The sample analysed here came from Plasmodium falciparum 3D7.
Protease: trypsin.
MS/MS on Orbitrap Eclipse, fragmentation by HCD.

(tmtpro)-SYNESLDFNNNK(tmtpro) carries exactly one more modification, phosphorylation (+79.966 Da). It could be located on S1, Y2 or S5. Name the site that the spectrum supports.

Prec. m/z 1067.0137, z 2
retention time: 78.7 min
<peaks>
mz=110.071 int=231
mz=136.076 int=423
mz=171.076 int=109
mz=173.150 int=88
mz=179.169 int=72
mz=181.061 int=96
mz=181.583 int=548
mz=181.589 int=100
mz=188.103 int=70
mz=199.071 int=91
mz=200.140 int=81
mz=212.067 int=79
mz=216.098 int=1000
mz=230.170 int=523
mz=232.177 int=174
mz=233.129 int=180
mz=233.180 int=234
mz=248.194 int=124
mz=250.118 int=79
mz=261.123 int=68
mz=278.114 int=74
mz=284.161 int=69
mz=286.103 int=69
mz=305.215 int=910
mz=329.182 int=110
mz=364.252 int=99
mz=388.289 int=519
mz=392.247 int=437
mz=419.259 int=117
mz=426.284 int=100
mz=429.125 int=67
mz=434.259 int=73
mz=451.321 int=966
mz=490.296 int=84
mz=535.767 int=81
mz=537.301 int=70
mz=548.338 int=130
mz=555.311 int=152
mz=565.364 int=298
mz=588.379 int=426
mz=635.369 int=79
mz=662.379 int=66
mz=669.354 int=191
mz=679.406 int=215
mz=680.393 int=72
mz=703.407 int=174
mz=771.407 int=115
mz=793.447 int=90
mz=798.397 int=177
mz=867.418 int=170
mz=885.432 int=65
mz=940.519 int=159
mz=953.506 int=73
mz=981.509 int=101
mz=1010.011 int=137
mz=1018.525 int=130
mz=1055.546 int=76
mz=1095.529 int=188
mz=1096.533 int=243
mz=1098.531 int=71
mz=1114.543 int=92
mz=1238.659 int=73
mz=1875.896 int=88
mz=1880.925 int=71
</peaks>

The modification is placed on S5, which gives (tmtpro)-SYNES(ph)LDFNNNK(tmtpro). When tested against b2 at 555.311, b3 at 669.354 and b4 at 798.397, the placement at S5 holds and the placement at Y2 does not. Compatible with b1 at 392.247, b3 at 669.354 and b4 at 798.397: S5. Not compatible: S1.

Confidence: firm, 99%
Annotation:
immonium Y: 136.076
tag ion: 305.215
a1: 364.252
b1: 392.247
y1: 451.321
b2-H2O: 537.301
y2-NH3: 548.338
b2: 555.311
y2: 565.364
y3-NH3: 662.379
b3: 669.354
y3: 679.406
y4: 793.447
b4: 798.397
b5-H3PO4: 867.418
y5: 940.519
y6: 1055.546
b7-H3PO4: 1095.529
b7-H3PO4+i: 1096.533